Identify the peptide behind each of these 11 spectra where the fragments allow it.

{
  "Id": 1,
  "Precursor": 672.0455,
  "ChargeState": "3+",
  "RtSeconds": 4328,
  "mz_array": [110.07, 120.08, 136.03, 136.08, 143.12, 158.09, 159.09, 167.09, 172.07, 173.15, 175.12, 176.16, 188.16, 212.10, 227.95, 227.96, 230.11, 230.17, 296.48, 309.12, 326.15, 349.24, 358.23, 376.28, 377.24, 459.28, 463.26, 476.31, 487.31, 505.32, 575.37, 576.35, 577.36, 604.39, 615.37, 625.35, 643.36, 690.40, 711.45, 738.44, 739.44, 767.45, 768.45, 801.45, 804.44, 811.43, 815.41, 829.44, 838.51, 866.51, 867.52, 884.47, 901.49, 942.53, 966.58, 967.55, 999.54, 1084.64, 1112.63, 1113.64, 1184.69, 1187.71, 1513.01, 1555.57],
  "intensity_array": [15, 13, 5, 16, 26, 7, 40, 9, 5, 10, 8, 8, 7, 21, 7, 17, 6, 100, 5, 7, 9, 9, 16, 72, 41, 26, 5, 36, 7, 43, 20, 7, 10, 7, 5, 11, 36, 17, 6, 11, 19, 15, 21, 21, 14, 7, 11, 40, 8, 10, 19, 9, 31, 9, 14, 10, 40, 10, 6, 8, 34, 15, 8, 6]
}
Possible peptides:
1. [TMT6plex]-QTPSWLGLPNNAEK[TMT6plex] as its M+1 isotope (confident)
Formula: C85[13C]8H147N21[15N]2O26
Calculated monoisotopic mass: 2012.1097 Da
Share of listed intensity explained: 55%
Cleavages seen: 12 of 13
From protein: Dynein heavy chain, cytoplasmic (Dhc64C, P37276)
Measured neutral mass: 2013.115 Da (M+1 peak)
Labelled peaks: 230.17 -> intact tag; 376.28 -> y1; 505.32 -> y2; 829.44 -> b5; 999.54 -> b7; 159.09 -> imm(W); 643.36 -> b4; 901.49 -> y6; 459.28 -> b2; 801.45 -> a5; 212.10 -> int(PN); 690.40 -> y4; 358.23 -> b1; 804.44 -> y5; 625.35 -> b4-H2O; 1084.64 -> a8; 577.36 -> y3+i; 884.47 -> y6-NH3; 326.15 -> int(PNN); 942.53 -> b6; 576.35 -> y3; 811.43 -> b5-H2O; 487.31 -> y2-H2O; 1112.63 -> b8; 615.37 -> a4

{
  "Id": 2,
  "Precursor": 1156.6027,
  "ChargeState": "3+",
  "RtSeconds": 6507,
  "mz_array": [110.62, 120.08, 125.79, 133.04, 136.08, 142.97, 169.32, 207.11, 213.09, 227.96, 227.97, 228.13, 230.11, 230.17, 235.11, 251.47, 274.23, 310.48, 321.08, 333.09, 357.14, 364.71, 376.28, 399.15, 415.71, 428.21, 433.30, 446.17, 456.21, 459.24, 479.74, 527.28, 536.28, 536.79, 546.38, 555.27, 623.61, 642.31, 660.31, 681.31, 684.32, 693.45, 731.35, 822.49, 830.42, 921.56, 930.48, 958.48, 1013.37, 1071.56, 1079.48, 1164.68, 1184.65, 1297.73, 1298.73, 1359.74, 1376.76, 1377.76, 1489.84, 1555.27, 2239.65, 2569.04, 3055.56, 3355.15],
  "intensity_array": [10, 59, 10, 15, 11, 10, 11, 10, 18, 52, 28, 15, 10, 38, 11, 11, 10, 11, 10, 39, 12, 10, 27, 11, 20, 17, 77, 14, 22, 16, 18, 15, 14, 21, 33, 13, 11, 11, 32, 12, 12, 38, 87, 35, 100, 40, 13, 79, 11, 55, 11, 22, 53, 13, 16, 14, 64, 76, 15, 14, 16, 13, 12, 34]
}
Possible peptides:
1. [TMT6plex]-NDSNAVQLLLC[Carbamidomethyl]GDFNSLPDSGVVEFLGK[TMT6plex] as its M+1 isotope (fairly confident)
Formula: C147[13C]8H246N36[15N]2O49S
Calculated monoisotopic mass: 3465.7856 Da
Share of listed intensity explained: 71%
Cleavages seen: 17 of 27
From protein: poly(A)-specific ribonuclease (twin, Q8IMX1)
Measured neutral mass: 3466.786 Da (M+1 peak)
Labelled peaks: 830.42 -> b6; 731.35 -> b5; 958.48 -> b7; 433.30 -> y2; 1377.76 -> y11+i; 1376.76 -> y11; 120.08 -> imm(F); 1071.56 -> b8; 1184.65 -> b9; 921.56 -> y6; 333.09 -> int(C[Carbamidomethyl]GD); 230.17 -> intact tag; 693.45 -> y4; 822.49 -> y5; 546.38 -> y3; 660.31 -> b4; 376.28 -> y1; 456.21 -> int(PDSGV); 1164.68 -> y9; 213.09 -> int(PD); 1298.73 -> b10+i; 459.24 -> b2; 228.13 -> int(VQ); 133.04 -> imm(C(cam)); 1489.84 -> y12; 446.17 -> int(LC[Carbamidomethyl]GD); 1359.74 -> y11-NH3; 930.48 -> a7; 1297.73 -> b10; 555.27 -> int(PDSGVV); 357.14 -> int(PDSG); 642.31 -> b4-H2O

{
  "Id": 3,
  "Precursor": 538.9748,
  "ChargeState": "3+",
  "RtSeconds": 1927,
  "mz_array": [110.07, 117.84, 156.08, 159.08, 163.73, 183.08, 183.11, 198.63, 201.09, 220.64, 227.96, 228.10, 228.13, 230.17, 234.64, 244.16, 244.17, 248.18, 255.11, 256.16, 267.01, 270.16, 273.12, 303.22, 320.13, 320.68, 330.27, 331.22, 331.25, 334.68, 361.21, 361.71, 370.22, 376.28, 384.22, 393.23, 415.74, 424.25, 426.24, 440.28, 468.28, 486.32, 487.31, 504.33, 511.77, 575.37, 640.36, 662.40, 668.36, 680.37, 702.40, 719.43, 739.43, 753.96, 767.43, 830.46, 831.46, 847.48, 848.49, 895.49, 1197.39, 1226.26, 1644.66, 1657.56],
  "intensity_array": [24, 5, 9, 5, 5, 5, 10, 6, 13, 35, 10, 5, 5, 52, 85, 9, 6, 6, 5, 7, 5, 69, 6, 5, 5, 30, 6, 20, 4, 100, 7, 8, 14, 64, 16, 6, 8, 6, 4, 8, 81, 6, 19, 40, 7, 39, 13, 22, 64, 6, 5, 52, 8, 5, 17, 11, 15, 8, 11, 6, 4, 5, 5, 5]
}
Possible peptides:
1. [TMT6plex]-THAEVQGSAQK[TMT6plex] as its M+1 isotope (confident)
Formula: C63[13C]8H118N18[15N]2O22
Calculated monoisotopic mass: 1612.8939 Da
Share of listed intensity explained: 79%
Cleavages seen: 10 of 10
From protein: Molybdenum cofactor synthesis protein cinnamon (cin, P39205)
Measured neutral mass: 1613.903 Da (M+1 peak)
Labelled peaks: 334.68 -> b4²⁺; 234.64 -> b2²⁺; 468.28 -> b2; 270.16 -> b3²⁺; 376.28 -> y1; 668.36 -> b4; 230.17 -> intact tag; 719.43 -> y5; 504.33 -> y2; 575.37 -> y3; 110.07 -> imm(H); 662.40 -> y4; 331.22 -> b1; 487.31 -> y2-NH3; 767.43 -> b5; 384.22 -> b5²⁺; 831.46 -> y6-NH3+i; 201.09 -> int(AE); 640.36 -> a4; 830.46 -> y6-NH3; 848.49 -> y6+i; 244.16 -> y2-NH3²⁺; 739.43 -> a5; 440.28 -> a2; 847.48 -> y6; 273.12 -> int(QGS); 486.32 -> y2-H2O; 424.25 -> y6²⁺; 895.49 -> b6; 228.13 -> int(VQ); 255.11 -> int(QGS-H2O); 183.08 -> int(AE-H2O); 303.22 -> a1; 159.08 -> int(SA); 702.40 -> y5-NH3

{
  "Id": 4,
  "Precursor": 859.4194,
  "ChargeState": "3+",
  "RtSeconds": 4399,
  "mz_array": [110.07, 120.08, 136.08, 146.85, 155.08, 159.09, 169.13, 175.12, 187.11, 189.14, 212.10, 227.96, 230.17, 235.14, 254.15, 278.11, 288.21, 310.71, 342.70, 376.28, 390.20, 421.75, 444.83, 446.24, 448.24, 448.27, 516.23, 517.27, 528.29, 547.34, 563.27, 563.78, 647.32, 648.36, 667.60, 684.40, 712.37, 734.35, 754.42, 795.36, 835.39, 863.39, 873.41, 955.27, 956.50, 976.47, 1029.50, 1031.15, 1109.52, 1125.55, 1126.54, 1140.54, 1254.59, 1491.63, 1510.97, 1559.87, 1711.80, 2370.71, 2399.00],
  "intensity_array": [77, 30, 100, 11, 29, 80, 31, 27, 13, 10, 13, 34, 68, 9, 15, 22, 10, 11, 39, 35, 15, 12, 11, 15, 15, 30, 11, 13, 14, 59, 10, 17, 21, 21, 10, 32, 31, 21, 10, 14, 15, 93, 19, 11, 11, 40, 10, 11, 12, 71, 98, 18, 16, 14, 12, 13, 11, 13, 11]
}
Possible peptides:
1. [TMT6plex]-C[Carbamidomethyl]WASEIYNPVPGVC[Carbamidomethyl]PSAPANR as its M+2 isotope (fairly confident)
2. [TMT6plex]-C[Carbamidomethyl]WASEIYN[Deamidated]PVPGVC[Carbamidomethyl]PSAPANR as its M+1 isotope (doubtful)
The extra dalton could be deamidation or an isotope peak.
Formula: C110[13C]4H173N30[15N]O33S2
Calculated monoisotopic mass: 2573.2358 Da
Share of listed intensity explained: 48%
Cleavages seen: 9 of 20
Measured neutral mass: 2575.236 Da (M+2 peak)
Labelled peaks, taking the likeliest candidate: 136.08 -> imm(Y); 1126.54 -> y11+i; 863.39 -> b5; 159.09 -> imm(W); 1125.55 -> y11; 230.17 -> intact tag; 976.47 -> b6; 712.37 -> y7; 175.12 -> y1; 647.32 -> b3; 734.35 -> b4; 563.78 -> y11²⁺+i; 835.39 -> a5; 254.15 -> int(VPG); 390.20 -> b1; 528.29 -> y5; 563.27 -> y11²⁺

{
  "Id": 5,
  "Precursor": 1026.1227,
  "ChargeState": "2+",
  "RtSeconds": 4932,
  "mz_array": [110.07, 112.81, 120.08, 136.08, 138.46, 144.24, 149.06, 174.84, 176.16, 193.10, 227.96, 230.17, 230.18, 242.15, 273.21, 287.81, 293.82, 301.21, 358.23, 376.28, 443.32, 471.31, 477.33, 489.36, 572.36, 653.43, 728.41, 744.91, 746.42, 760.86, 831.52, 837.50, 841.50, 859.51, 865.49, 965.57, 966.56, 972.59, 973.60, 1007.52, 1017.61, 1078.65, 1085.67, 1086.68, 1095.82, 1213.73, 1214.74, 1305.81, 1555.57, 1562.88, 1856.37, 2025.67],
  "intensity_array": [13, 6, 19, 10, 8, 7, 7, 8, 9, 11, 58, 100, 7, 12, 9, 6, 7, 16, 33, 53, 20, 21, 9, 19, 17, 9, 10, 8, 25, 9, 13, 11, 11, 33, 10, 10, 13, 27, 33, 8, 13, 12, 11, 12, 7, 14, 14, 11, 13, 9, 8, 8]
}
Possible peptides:
1. [TMT6plex]-AGITSSLLLQANYIK[TMT6plex] as its M+1 isotope (confident)
Formula: C88[13C]8H162N20[15N]2O26
Calculated monoisotopic mass: 2049.2240 Da
Share of listed intensity explained: 65%
Cleavages seen: 11 of 14
Measured neutral mass: 2050.231 Da (M+1 peak)
Labelled peaks: 230.17 -> intact tag; 376.28 -> y1; 973.60 -> b8+i; 859.51 -> b7; 358.23 -> b2; 972.59 -> b8; 746.42 -> b6; 471.31 -> b3; 443.32 -> a3; 489.36 -> y2; 572.36 -> b4; 301.21 -> b1; 1214.74 -> b10+i; 1213.73 -> b10; 831.52 -> a7; 1086.68 -> b9+i; 242.15 -> int(LQ); 1078.65 -> y7; 837.50 -> y5; 841.50 -> b7-H2O; 1085.67 -> b9; 728.41 -> b6-H2O; 136.08 -> imm(Y); 965.57 -> y6; 273.21 -> a1

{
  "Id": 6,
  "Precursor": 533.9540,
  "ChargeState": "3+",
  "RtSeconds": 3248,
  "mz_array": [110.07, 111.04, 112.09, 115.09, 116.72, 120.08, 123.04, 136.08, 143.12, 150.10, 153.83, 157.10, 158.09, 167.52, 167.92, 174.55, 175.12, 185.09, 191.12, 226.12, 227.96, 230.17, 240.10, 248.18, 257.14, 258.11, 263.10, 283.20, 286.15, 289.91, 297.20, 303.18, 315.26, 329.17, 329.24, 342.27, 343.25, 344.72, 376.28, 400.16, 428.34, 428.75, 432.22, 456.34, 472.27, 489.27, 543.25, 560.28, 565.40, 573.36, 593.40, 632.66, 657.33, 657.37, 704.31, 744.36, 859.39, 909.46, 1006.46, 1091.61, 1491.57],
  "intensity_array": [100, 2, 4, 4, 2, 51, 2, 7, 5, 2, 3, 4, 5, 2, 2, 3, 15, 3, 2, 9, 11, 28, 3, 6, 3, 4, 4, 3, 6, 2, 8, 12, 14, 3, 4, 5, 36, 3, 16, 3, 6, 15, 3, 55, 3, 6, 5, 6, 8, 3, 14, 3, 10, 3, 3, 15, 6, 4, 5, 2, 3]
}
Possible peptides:
1. [TMT6plex]-IIHFDSPQEQR as its M+1 isotope (confident)
Formula: C68[13C]4H112N19[15N]O21
Calculated monoisotopic mass: 1597.8415 Da
Share of listed intensity explained: 77%
Cleavages seen: 10 of 10
Measured neutral mass: 1598.840 Da (M+1 peak)
Labelled peaks: 110.07 -> imm(H); 456.34 -> b2; 120.08 -> imm(F); 343.25 -> b1; 230.17 -> intact tag; 175.12 -> y1; 744.36 -> y6; 315.26 -> a1; 593.40 -> b3; 303.18 -> y2; 657.33 -> y5; 226.12 -> int(PQ); 297.20 -> b3²⁺; 565.40 -> a3; 859.39 -> y7; 560.28 -> y4; 286.15 -> y2-NH3; 428.34 -> a2; 543.25 -> y4-NH3; 158.09 -> y1-NH3; 1006.46 -> y8; 157.10 -> int(SP-CO); 263.10 -> int(FD); 258.11 -> int(QE); 112.09 -> imm(R-NH3); 240.10 -> int(QE-H2O); 185.09 -> int(SP); 432.22 -> y3; 329.17 -> y5²⁺; 400.16 -> int(HFD)

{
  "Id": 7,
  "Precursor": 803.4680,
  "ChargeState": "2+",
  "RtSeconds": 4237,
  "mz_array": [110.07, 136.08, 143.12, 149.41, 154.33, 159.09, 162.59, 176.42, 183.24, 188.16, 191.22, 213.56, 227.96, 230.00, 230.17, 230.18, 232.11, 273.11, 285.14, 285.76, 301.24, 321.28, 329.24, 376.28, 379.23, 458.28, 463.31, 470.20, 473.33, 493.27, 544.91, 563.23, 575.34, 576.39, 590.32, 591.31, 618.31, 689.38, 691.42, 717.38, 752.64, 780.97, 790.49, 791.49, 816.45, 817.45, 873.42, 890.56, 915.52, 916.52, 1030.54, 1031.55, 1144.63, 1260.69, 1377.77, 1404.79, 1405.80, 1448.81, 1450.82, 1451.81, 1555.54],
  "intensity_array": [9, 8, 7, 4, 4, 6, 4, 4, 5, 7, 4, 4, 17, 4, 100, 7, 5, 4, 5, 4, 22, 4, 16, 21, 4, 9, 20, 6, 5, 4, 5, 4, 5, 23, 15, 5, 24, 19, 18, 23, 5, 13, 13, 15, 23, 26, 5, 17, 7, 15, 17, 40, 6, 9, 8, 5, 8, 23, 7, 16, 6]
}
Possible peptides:
1. [TMT6plex]-VT[Formyl]C[Carbamidomethyl]VVVDISK[TMT6plex] (fairly confident)
Formula: C65[13C]8H126N14[15N]2O21S
Calculated monoisotopic mass: 1604.9213 Da
Share of listed intensity explained: 50%
Cleavages seen: 9 of 9
Measured neutral mass: 1604.921 Da
Labelled peaks: 230.17 -> intact tag; 618.31 -> b3; 576.39 -> y3; 717.38 -> b4; 816.45 -> b5; 301.24 -> a1; 376.28 -> y1; 463.31 -> y2; 689.38 -> a4; 691.42 -> y4; 1030.54 -> b7; 329.24 -> b1; 590.32 -> a3; 790.49 -> y5; 458.28 -> b2; 915.52 -> b6

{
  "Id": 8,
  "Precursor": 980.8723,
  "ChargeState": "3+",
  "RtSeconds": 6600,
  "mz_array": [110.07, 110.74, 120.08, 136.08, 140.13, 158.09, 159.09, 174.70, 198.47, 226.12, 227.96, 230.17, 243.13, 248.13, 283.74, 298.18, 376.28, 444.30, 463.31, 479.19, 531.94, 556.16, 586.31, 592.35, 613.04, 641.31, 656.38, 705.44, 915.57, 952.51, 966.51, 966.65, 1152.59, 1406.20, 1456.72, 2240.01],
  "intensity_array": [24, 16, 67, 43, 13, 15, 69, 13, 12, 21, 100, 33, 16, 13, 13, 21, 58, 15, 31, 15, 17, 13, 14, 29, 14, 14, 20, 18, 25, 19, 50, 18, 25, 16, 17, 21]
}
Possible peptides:
1. [TMT6plex]-ITPDYFWPSLLIDSM[Oxidation]PLLESK[TMT6plex] as its M+1 isotope (leaning)
2. [TMT6plex]-ITPDYFWP[Oxidation]SLLIDSMPLLESK[TMT6plex] as its M+1 isotope (doubtful)
These differ only in where the modification sits.
Measured neutral mass: 2939.595 Da (M+1 peak)
Labelled peaks, taking the likeliest candidate: 159.09 -> imm(W); 120.08 -> imm(F); 376.28 -> y1; 966.51 -> b6; 136.08 -> imm(Y); 230.17 -> intact tag; 463.31 -> y2; 592.35 -> y3; 1152.59 -> b7; 915.57 -> y6; 298.18 -> int(PSL); 656.38 -> b4; 705.44 -> y4; 243.13 -> int(LE); 444.30 -> b2

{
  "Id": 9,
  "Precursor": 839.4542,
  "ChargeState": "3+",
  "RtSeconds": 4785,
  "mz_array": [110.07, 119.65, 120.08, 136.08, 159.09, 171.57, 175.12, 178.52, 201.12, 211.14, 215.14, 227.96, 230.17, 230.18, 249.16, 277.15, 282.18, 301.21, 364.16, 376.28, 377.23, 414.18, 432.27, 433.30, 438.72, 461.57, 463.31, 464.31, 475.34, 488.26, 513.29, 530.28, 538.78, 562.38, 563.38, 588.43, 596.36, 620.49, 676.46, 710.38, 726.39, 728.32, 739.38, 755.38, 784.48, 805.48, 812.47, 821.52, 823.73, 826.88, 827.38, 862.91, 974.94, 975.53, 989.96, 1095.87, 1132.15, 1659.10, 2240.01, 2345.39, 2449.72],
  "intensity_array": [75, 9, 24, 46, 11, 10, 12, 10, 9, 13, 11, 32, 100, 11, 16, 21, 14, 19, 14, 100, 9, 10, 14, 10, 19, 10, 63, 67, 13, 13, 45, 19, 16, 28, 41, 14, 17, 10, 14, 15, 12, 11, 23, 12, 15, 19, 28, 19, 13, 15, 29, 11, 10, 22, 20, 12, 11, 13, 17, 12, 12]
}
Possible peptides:
1. [TMT6plex]-APDPEHVTLLDC[Carbamidomethyl]IEVYGK[TMT6plex] as its M+2 isotope (confident)
Formula: C107[13C]8H182N24[15N]2O34S
Calculated monoisotopic mass: 2513.3242 Da
Share of listed intensity explained: 37%
Cleavages seen: 9 of 17
From protein: Protein purity of essence (poe, Q9VLT5)
Measured neutral mass: 2515.341 Da (M+2 peak)
Labelled peaks: 376.28 -> y1; 230.17 -> intact tag; 110.07 -> imm(H); 136.08 -> imm(Y); 513.29 -> b3; 739.38 -> b5; 301.21 -> b1; 438.72 -> b6²⁺; 596.36 -> y3; 538.78 -> b8²⁺; 364.16 -> int(PEH); 488.26 -> b7²⁺; 433.30 -> y2

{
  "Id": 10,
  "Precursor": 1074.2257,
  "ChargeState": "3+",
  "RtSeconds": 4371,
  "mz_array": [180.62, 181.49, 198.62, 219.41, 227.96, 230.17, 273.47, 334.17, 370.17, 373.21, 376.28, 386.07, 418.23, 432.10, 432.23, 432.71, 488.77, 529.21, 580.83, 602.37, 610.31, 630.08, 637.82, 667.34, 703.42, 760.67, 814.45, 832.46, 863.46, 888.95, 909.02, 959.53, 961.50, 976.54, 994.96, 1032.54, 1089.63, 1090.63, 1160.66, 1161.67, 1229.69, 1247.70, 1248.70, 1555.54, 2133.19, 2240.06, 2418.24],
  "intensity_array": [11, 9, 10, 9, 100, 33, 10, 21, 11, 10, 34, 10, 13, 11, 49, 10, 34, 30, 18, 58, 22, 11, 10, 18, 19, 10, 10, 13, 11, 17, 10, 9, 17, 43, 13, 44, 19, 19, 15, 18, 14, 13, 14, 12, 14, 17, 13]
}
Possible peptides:
1. [TMT6plex]-EHNGPVLIASPAGGMDIEAVAEETPEK[TMT6plex] as its M+1 isotope (confident)
Formula: C134[13C]8H229N33[15N]2O47S
Calculated monoisotopic mass: 3218.6535 Da
Share of listed intensity explained: 63%
Cleavages seen: 13 of 26
Measured neutral mass: 3219.655 Da (M+1 peak)
Labelled peaks: 602.37 -> y3; 432.23 -> b6²⁺; 1032.54 -> y7; 976.54 -> b7; 488.77 -> b7²⁺; 376.28 -> y1; 230.17 -> intact tag; 529.21 -> int(PAGGMD); 610.31 -> b3; 334.17 -> b4²⁺; 1090.63 -> b8+i; 1089.63 -> b8; 703.42 -> y4; 1161.67 -> b9+i; 580.83 -> b9²⁺; 667.34 -> b4; 961.50 -> y6; 1160.66 -> b9; 1248.70 -> b10+i; 1229.69 -> b10-H2O; 832.46 -> y5; 1247.70 -> b10; 863.46 -> b6; 814.45 -> y5-H2O

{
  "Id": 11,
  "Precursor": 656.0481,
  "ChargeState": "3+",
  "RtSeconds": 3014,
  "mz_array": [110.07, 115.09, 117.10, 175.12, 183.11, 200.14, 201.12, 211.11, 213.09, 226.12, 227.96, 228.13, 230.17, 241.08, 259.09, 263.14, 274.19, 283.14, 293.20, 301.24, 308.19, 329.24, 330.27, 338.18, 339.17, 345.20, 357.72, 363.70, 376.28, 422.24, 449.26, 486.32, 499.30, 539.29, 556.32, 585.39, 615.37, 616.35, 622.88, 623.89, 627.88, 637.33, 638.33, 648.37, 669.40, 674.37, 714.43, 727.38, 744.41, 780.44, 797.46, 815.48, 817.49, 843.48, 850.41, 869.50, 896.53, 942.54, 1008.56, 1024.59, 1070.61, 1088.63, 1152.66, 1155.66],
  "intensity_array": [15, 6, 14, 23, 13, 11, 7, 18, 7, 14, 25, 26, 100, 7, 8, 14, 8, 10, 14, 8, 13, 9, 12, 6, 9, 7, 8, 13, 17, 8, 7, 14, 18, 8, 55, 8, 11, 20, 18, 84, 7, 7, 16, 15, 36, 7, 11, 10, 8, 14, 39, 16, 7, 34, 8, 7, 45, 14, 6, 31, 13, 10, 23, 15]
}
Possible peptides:
1. VQK[TMT6plex]EEVQVQLGPQVR (confident)
Formula: C83[13C]4H149N24[15N]O26
Calculated monoisotopic mass: 1965.1210 Da
Share of listed intensity explained: 60%
Cleavages seen: 12 of 14
From protein: Small ribosomal subunit protein uS11A (RpS14a, C0HKA0)
Measured neutral mass: 1965.122 Da
Labelled peaks: 230.17 -> intact tag; 556.32 -> y5; 896.53 -> y8; 797.46 -> y7; 669.40 -> y6; 843.48 -> b5; 1024.59 -> y9; 228.13 -> b2; 175.12 -> y1; 616.35 -> int(K[TMT6plex]EE); 211.11 -> b2-NH3; 499.30 -> y4; 815.48 -> a5; 942.54 -> b6; 780.44 -> y7-NH3; 293.20 -> b3²⁺; 486.32 -> int(QK[TMT6plex]); 226.12 -> int(PQ); 1070.61 -> b7; 714.43 -> b4; 615.37 -> int(QK[TMT6plex]E); 200.14 -> a2; 283.14 -> int(GPQ); 539.29 -> y5-NH3; 585.39 -> b3; 274.19 -> y2; 259.09 -> int(EE); 744.41 -> int(QK[TMT6plex]EE); 357.72 -> b4²⁺; 422.24 -> b5²⁺; 241.08 -> int(EE-H2O)

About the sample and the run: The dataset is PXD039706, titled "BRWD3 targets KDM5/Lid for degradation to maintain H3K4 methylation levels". The sample analysed here came from Drosophila melanogaster. Sample details: material: embryos; time: 18-24 h after egg laying; extract: anti-HA immunoprecipitation; mixed conditions: BRWD3-HA IP and Oregon-R control IP, 3 replicates each. Digest: trypsin. Fragment spectra were generated by HCD and measured on Orbitrap Fusion.